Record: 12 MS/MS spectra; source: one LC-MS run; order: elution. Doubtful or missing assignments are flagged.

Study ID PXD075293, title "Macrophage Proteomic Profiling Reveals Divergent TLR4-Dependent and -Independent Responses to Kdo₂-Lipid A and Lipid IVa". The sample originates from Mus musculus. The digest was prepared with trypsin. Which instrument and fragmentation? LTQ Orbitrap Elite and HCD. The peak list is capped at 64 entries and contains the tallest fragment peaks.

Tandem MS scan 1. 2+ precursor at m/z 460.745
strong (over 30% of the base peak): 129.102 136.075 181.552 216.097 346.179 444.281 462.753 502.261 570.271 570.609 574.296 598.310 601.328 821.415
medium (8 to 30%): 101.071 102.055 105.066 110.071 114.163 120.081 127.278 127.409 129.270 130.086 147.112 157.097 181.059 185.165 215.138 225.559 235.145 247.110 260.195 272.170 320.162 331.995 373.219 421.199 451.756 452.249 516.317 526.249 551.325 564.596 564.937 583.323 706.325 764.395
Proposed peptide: VGYVETPR (99%)
Matched intensity: 31%
Bonds covered: 6 of 7
Measured neutral mass: 919.475 Da
Order not shown by the fragments: P7-R8
Annotated peaks: 502.26 y4 | 601.33 y5 | 821.42 y7 | 136.08 Imm-Y | 129.10 a2 | 320.16 b3 | 764.40 y6 | 583.32 y5-H2O | 373.22 y3 | 157.10 b2 | 102.06 Imm-E | 272.17 y2

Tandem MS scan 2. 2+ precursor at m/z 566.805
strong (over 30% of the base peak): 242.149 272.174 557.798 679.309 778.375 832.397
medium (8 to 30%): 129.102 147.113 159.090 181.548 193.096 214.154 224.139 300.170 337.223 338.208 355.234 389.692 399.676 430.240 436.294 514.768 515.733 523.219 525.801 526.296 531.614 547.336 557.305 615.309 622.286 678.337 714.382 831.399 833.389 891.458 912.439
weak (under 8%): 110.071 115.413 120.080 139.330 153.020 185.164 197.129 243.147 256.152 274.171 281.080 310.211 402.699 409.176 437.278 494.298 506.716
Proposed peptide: QLIVGVNKM[+15.9949]D (99%)
Matched intensity: 55%
Bonds covered: 7 of 9
Measured neutral mass: 1131.595 Da
Order not shown by the fragments: Q1-L2, M9-D10
Annotated peaks: 557.80 precursor-H2O++ | 679.31 y6 | 778.38 y7 | 242.15 b2 | 214.15 a2 | 891.46 y8 | 355.23 b3 | 338.21 b3-NH3 | 622.29 y5 | 523.22 y4 | 224.14 b2-H2O | 615.31 y6-CH4SO | 436.29 b4-H2O | 337.22 b3-H2O | 714.38 y7-CH4SO | 389.69 y7++ | 281.08 y2 | 243.15 internal NK | 409.18 y3 | 437.28 b4-NH3 | 494.30 b5-NH3

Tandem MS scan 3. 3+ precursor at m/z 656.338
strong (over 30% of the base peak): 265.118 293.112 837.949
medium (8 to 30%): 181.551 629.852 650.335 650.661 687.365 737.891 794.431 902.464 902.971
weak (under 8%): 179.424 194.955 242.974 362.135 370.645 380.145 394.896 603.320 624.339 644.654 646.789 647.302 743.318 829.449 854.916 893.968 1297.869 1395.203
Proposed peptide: YESLTDPSKLDSGK[+57.0215]ELK (15%); else YESLTDPSK[+57.0215]LDSGKELK (10%); else YESLTDPSKLDSGKE[+57.0215]LK (5%); else YESLTDPSKLD[+57.0215]SGKELK (5%)
Measured neutral mass: 1965.992 Da
Annotated peaks, assuming the first: 837.95 y15++ | 265.12 a2 | 293.11 b2 | 629.85 y11++ | 737.89 y13++ | 794.43 y14++ | 650.66 precursor-NH3+++ | 650.34 precursor-H2O+++ | 902.46 y16++ | 687.37 y12++ | 380.15 b3 | 362.14 b3-H2O

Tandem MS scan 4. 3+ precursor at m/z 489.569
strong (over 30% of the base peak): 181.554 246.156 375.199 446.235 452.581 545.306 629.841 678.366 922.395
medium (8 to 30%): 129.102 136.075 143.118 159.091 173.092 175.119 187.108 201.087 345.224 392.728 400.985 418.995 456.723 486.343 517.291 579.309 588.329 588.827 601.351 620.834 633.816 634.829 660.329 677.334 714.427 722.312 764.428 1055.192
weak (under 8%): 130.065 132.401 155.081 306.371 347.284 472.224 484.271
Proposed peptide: AEKYEWDVAEAR (99%)
Matched intensity: 35%
Bonds covered: 7 of 11
Measured neutral mass: 1465.685 Da
Order not shown by the fragments: A1-E2, K3-W6
Annotated peaks: 446.24 y4 | 246.16 y2 | 922.40 b7 | 375.20 y3 | 545.31 y5 | 660.33 y6 | 175.12 y1 | 173.09 a2 | 136.08 Imm-Y | 159.09 Imm-W | 201.09 b2

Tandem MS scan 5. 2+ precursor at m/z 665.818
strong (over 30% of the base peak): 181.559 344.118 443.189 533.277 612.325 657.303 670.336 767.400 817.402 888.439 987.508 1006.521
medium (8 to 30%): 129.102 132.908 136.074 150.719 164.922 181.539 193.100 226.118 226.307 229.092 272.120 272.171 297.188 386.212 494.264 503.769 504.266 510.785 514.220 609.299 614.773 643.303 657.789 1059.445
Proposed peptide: [+57.0215]-GNDVAFHFNPR (70%)
Measured neutral mass: 1329.621 Da
Annotated peaks: 888.44 y7 | 344.12 b3 | 670.34 y5 | 657.30 precursor-NH3++ | 817.40 y6 | 987.51 y8 | 533.28 y4 | 443.19 b4 | 272.17 y2 | 386.21 y3 | 1059.45 b9 | 229.09 b2 | 494.26 y8++ | 514.22 b5

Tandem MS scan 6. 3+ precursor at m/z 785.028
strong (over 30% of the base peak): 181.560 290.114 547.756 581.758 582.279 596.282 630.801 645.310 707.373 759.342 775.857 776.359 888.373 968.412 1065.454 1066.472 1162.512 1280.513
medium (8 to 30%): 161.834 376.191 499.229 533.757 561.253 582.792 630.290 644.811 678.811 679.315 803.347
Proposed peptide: YGPQYGHPPPPPPPPDYGPHAD (90%)
Matched intensity: 60%
Bonds covered: 7 of 21
Measured neutral mass: 2352.062 Da
Order not shown by the fragments: Y1-P3, Q4-H7, P14-D22
Annotated peaks: 596.28 b11++ | 547.76 b10++ | 1065.45 y10 | 968.41 y9 | 1162.51 y11 | 581.76 y11++ | 776.36 y15++ iso1 | 775.86 y15++ | 1066.47 b20-NH3++ | 645.31 b12++ iso1 | 499.23 b9++ | 630.29 y12++ | 679.32 y19+++ | 803.35 b7 | 678.81 y13++ | 644.81 b12++

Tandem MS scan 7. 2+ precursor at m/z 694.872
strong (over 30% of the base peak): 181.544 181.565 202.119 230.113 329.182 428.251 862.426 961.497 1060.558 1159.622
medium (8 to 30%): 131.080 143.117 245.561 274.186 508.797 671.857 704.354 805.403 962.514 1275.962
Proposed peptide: [+57.0215]-TAVVVGTVTDDVR (70%)
Measured neutral mass: 1387.729 Da
Annotated peaks: 862.43 y8 | 230.11 b2 | 1060.56 y10 | 428.25 b4 | 329.18 b3 | 961.50 y9 | 202.12 a2 | 1159.62 y11 | 805.40 y7 | 704.35 y6 | 274.19 y2 | 131.08 a1

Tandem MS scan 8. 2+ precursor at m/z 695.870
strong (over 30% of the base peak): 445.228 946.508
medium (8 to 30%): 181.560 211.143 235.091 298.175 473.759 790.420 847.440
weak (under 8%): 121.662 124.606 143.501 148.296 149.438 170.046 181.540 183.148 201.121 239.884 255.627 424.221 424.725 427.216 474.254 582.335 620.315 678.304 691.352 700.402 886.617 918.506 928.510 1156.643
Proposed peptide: HVSPAGAAVGVPLSE (90%)
Matched intensity: 83%
Bonds covered: 6 of 14
Measured neutral mass: 1389.725 Da
Order not shown by the fragments: H1-A7, P12-L13, S14-E15
Annotated peaks: 445.23 y4 | 946.51 b11 | 235.09 y2 | 211.14 internal PL | 790.42 b9 | 847.44 b10 | 298.18 internal PLS | 473.76 b11++ | 427.22 y4-H2O | 183.15 internal PL-CO | 424.22 b10++ | 1156.64 b13 | 928.51 b11-H2O | 691.35 b8 | 620.32 b7 | 201.12 internal LS

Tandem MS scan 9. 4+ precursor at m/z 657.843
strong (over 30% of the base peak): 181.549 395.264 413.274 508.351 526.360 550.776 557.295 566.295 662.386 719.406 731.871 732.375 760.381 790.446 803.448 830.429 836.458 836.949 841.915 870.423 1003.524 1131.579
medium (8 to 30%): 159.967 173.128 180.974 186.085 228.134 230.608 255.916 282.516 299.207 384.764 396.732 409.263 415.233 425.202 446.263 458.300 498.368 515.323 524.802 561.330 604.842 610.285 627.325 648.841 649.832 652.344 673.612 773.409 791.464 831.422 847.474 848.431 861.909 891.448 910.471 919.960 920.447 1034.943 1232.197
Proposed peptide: VGAVNADK[+57.0215]HQSLGGQYGVQGFPTIK (15%); else VGAVNADKH[+57.0215]QSLGGQYGVQGFPTIK (15%); else VGAVNAD[+57.0215]KHQSLGGQYGVQGFPTIK (5%)
Measured neutral mass: 2627.343 Da
Annotated peaks, assuming the first: 870.42 b17++ | 841.92 b16++ | 760.38 b15++ | 662.39 y6 | 790.45 y7 | 861.91 b17-NH3++ | 228.13 b3 | 610.29 b7-NH3 | 919.96 b18++ | 458.30 y4

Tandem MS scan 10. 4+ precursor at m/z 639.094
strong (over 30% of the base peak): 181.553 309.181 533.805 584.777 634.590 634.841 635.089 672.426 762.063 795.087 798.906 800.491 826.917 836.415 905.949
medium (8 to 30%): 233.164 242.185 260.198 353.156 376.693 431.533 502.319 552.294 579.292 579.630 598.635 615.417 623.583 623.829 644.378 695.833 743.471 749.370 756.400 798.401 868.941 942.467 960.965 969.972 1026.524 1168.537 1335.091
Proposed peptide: not identified
Measured neutral mass: 2552.347 Da

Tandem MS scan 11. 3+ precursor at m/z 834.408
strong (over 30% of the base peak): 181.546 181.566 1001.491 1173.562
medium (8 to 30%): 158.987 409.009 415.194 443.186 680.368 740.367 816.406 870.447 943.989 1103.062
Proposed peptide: GVDDLDFFIGDEAIEK[+57.0215]PTYATK (15%); else GVDDLDFFIGDEAIE[+57.0215]KPTYATK (10%); else GVDDLDFFIGDE[+57.0215]AIEKPTYATK (10%); else GVDDLDFFIGD[+57.0215]EAIEKPTYATK (5%)
Measured neutral mass: 2500.202 Da
Annotated peaks, assuming the first: 1001.49 y17++ | 870.45 y15++ | 740.37 y13++ | 943.99 y16++ | 680.37 y6

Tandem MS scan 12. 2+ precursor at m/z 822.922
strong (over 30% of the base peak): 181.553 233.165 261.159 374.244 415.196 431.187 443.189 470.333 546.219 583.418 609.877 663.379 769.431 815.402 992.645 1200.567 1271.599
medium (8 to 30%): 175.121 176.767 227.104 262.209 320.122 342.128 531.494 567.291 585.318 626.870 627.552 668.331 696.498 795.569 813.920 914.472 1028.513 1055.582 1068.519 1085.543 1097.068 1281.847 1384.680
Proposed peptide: IFLADGNVFTTGFSR (99%)
Matched intensity: 37%
Bonds covered: 10 of 14
Measured neutral mass: 1643.829 Da
Order not shown by the fragments: I1-F2, T11-S14
Annotated peaks: 261.16 b2 | 815.40 y7 | 233.17 a2 | 1200.57 y11 | 374.24 b3 | 1271.60 y12 | 1085.54 y10 | 668.33 y6 | 914.47 y8 | 1068.52 y10-NH3 | 1028.51 y9 | 567.29 y5 | 813.92 precursor-H2O++ | 1384.68 y13 | 175.12 y1